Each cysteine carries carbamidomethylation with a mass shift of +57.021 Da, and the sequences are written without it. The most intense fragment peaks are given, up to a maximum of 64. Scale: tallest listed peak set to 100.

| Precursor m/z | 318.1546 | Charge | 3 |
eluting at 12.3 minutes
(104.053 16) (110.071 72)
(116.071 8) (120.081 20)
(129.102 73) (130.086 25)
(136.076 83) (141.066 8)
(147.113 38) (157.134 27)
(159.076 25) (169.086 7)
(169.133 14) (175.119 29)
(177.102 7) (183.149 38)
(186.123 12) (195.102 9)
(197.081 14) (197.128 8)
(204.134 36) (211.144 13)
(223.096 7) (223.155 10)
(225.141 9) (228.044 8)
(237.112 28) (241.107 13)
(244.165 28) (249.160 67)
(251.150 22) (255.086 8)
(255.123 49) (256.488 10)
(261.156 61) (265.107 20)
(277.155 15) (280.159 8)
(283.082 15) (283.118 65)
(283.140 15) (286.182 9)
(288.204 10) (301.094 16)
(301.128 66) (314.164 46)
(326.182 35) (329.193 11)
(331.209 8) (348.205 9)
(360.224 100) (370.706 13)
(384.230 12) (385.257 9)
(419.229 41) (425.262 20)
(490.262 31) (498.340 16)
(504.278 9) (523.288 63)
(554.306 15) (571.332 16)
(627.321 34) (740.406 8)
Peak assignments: Imm-H 110.07 | y5^2 326.18 | y1 175.12 | a2 159.08 | y3 425.26 | y4 554.31 | y2 288.20
Candidate: DADPEHLR
Match confidence: 0.90
Modified residues: none; Calculated monoisotopic mass: 951.4410 Da; Matched intensity: 13%; Bonds covered: 5 of 7; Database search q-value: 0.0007; Taxon: Streptomyces albidoflavus

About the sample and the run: Digestion protease: trypsin. Mass spectrometer Orbitrap Exploris 480, fragmentation HCD.